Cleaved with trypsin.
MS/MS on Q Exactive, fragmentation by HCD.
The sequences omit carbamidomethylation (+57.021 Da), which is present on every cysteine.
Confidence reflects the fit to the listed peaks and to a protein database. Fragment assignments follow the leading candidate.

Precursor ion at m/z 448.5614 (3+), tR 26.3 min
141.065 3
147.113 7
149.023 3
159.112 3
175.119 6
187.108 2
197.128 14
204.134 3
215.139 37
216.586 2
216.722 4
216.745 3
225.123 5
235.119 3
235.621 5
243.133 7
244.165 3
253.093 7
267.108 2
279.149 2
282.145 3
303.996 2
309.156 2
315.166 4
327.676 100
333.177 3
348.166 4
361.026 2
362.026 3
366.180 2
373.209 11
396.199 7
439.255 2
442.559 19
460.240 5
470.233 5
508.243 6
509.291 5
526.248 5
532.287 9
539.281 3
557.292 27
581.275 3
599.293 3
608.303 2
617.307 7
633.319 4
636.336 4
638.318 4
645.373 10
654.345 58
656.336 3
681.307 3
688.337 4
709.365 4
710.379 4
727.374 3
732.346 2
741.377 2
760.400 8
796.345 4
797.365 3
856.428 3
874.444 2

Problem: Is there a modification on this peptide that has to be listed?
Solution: Nope.

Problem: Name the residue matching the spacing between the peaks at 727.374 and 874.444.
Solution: Peak-to-peak difference 147.070; matches phenylalanine (F), residue mass 147.068.

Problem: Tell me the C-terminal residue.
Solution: Lysine [K].

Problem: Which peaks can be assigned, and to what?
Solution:
m/z 147.113: y1
m/z 204.134: y2
m/z 333.177: y3
m/z 470.233: y4
m/z 235.621: y4++
m/z 617.307: y5
m/z 309.156: y5++
m/z 688.337: y6
m/z 656.336: b5
m/z 727.374: b6
m/z 874.444: b7
m/z 599.293: b10++
m/z 187.108: y2-NH3
m/z 315.166: y3-H2O
m/z 396.199: b3-H2O
m/z 709.365: b6-H2O
m/z 856.428: b7-H2O
m/z 442.559: precursor-H2O+++

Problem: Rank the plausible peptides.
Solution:
  EQRLEAFHEGK	99%
Likely also present: ELPPSPEK [z=2] - b2 243.133, y3 373.209, y4 460.240, y5 557.292, y6 654.345